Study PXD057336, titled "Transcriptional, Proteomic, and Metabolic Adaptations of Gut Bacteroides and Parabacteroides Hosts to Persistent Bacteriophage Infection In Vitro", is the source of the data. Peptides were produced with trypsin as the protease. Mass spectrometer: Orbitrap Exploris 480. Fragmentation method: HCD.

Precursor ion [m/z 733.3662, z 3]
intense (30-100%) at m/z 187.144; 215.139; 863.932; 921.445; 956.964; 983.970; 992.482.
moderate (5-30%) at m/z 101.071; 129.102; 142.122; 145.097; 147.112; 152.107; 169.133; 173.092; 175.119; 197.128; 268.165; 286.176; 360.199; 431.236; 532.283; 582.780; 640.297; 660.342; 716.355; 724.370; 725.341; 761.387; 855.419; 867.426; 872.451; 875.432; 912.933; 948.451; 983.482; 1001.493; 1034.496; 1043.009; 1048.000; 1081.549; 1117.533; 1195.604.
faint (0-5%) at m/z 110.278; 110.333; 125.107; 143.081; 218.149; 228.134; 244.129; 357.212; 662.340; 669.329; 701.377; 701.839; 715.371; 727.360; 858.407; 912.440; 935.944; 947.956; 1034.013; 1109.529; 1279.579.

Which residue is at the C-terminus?
The residue is arginine (R).

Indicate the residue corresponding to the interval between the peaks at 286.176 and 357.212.
Gap: 71.036 | Match: alanine (A) | Residue mass: 71.037

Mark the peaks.
101.071: Imm-Q
143.081: int AA
145.097: int TA-CO
173.092: int TA
175.119: y1
187.144: a2
197.128: b2-H2O
215.139: b2
244.129: int TAA
268.165: b3-H2O
286.176: b3
357.212: b4
360.199: y3
431.236: y4
532.283: y5
660.342: y6
662.340: b13++
727.360: parent-H2O+++
761.387: y7
855.419: y16-NH3++
858.407: y8-NH3
863.932: y16++
875.432: y8
912.440: y17-H2O++
912.933: y17-NH3++
921.445: y17++
947.956: y18-H2O++
956.964: y18++
983.482: y19-H2O++
983.970: y19-NH3++
992.482: y19++
1034.496: y20-NH3++
1043.009: y20++
1117.533: y10
1195.604: b12

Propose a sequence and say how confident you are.
LTAAN[Deamidated]GRPIADNQNTQTAGQR (prob. 98%)

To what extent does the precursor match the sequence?
A theoretical m/z of 733.3685 puts the error at -3.1 ppm.